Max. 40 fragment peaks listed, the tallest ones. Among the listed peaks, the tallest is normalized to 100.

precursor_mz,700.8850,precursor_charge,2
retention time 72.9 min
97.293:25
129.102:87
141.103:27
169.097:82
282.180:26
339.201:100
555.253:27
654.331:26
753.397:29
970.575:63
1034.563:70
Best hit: (-17.03)-QVGVPALVVFM(+15.99)NK, 90%
PTMs: cyclisation to pyroglutamate on the N-terminus and oxidation on M11
Error: +1.5 ppm
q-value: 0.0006
From protein: Elongation factor Tu (tufA, Q99QM0)
Protein's organism: Caulobacter vibrioides
Observed mass: 1399.755 Da
Annotated peaks: y1-18 = 129.102 | y9 = 1034.563 | y9-64 = 970.575 | y6 = 753.397 | y4 = 555.253 | y5 = 654.331 | internal PAL = 282.180

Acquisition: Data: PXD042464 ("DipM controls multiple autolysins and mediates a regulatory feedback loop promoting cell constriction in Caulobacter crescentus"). Organism(s): Caulobacter vibrioides. The digestion used trypsin. Fragmentation: HCD; instrument: Q Exactive Plus.